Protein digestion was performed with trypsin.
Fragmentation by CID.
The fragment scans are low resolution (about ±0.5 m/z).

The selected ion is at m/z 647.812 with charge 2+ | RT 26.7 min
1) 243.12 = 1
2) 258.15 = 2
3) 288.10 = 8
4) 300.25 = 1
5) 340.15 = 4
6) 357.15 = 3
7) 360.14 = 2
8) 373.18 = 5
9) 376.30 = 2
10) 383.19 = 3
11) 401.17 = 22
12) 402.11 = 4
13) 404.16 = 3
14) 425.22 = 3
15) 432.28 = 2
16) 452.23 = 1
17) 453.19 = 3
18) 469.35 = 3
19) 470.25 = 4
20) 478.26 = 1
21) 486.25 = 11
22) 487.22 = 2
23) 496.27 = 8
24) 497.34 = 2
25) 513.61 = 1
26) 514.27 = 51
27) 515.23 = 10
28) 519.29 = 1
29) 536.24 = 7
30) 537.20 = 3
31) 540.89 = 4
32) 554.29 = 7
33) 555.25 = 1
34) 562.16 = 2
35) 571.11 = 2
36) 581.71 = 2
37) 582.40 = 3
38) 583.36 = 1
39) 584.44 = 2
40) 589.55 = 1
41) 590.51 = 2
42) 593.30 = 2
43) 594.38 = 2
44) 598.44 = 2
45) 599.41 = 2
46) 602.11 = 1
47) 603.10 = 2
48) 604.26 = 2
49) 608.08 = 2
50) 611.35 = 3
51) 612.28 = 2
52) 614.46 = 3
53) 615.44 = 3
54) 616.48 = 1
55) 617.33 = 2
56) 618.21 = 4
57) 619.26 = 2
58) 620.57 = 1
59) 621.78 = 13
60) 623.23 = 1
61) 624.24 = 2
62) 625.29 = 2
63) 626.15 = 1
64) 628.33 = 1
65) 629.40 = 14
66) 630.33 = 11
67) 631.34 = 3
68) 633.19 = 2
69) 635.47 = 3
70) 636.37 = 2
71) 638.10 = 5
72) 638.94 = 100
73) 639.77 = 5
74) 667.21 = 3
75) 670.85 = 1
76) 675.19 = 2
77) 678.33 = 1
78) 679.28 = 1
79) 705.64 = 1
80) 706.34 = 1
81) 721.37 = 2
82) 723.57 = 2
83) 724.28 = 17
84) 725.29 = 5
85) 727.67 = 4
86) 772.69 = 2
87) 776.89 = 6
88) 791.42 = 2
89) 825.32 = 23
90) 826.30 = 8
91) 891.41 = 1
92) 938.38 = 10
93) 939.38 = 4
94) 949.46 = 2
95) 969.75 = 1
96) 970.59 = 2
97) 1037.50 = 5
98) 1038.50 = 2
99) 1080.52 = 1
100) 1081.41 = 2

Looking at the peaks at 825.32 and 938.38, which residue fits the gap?
Taking the difference yields 113.06, in agreement with leucine or isoleucine (L/I), residue mass 113.08.

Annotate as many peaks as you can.
y5+ (536.24); y6+ (667.21); y7+ (724.28); y8+ (825.32); y9+ (938.38); y10+ (1037.50); b2+ (258.15); b3+ (357.15); b4+ (470.25); b3-NH3+ (340.15); b4-NH3+ (453.19); b5-NH3+ (554.29); b6-NH3+ (611.35); precursor-H2O++ (638.94); y5+ isotope (537.20); b5-NH3+ isotope (555.25); y7+ isotope (725.29); y8+ isotope (826.30); y9+ isotope (939.38); y10+ isotope (1038.50)

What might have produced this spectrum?
1) QEVITGMC(+57.02)GATK (secure)

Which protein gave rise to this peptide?
Argonaute-like protein (CHLRE_04g214250v5, A0A2K3DTU5), residues 866 to 877 (shared; other genes: 1).

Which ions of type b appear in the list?
b2, b3 and b4.